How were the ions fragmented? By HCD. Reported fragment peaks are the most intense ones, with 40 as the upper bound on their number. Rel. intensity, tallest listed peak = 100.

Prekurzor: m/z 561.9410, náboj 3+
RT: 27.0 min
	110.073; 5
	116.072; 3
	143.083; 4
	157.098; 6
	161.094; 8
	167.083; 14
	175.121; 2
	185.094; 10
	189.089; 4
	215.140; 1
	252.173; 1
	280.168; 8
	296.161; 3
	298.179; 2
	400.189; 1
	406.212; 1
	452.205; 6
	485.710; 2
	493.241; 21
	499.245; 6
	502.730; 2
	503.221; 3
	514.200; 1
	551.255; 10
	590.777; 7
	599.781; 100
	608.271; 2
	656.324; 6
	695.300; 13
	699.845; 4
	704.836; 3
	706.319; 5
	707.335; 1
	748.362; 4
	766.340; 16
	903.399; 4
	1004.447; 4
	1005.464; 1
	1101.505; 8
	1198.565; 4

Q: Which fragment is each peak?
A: y12(2+) = 599.78; y5 = 493.24; y8 = 766.34; int(SP-H2O) = 167.08; y7 = 695.30; int(SP) = 185.09; y11(2+) = 551.26; y11 = 1101.51; int(PSL-H2O) = 280.17; a2 = 161.09; y12-H2O(2+) = 590.78; y15(3+) = 499.25; y9(2+) = 452.21; int(SP-CO) = 157.10; y13(2+) = 656.32; imm(H) = 110.07; y9 = 903.40; b2 = 189.09; y12 = 1198.57; y10 = 1004.45; y14(2+) = 699.85; y15(2+) = 748.36; y1 = 175.12; y6 = 608.27; int(PSL) = 298.18; y10(2+) = 502.73; y4 = 406.21

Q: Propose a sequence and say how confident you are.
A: TSPSLPPTHASDSGSSR - 99%